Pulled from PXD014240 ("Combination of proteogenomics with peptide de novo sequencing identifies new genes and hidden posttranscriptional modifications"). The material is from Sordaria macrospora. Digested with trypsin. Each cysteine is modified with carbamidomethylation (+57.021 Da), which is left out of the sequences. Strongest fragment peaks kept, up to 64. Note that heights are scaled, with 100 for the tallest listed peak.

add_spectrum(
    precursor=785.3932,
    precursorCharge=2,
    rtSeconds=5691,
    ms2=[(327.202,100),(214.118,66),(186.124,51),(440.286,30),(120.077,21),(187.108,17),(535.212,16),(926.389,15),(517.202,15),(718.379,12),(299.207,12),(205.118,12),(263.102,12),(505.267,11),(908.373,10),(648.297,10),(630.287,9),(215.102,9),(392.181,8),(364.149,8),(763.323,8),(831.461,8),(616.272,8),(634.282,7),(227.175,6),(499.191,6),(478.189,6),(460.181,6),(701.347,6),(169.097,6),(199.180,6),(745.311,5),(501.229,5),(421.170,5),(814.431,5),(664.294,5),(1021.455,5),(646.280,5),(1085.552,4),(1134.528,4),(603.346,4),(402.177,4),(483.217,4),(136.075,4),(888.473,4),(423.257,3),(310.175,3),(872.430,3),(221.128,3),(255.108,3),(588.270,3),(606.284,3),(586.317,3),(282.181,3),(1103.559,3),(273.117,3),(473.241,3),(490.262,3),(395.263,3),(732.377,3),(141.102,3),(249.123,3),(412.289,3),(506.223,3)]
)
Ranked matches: {"NVLIYDLGGGTFDVS": "high"}
Mods: none
Monoisotopic mass: 1568.7722 Da
Precursor error: -0.2 ppm
Share of listed intensity explained: 67%
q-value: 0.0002
Protein: non-chaperonin molecular chaperone ATPase (SMACR_04972, A0A8S8ZGD3)
Protein positions: 266-280
Precursor neutral mass: 1568.772 Da
Peptide ends: one end was not made by the enzyme
Residues whose order the peaks leave open: N1-V2, G9-T11, F12-D13, V14-S15
Peak assignments:
136.075 → imm(Y)
186.124 → a2
187.108 → y2-18
199.180 → int LI-28
205.118 → y2
214.118 → b2
215.102 → int DV
221.128 → int TF-28
227.175 → int LI
249.123 → int TF
263.102 → int FD
273.117 → int GGGT
299.207 → a3
310.175 → b3-17
327.202 → b3
364.149 → int TFD
392.181 → int IYD
412.289 → a4
421.170 → int GTFD
423.257 → b4-17
440.286 → b4
505.267 → int LIYD
586.317 → b5-17
603.346 → b5
664.294 → y7-18
701.347 → b6-17
718.379 → b6
814.431 → b7-17
831.461 → b7
888.473 → b8
1085.552 → b11-18
1103.559 → b11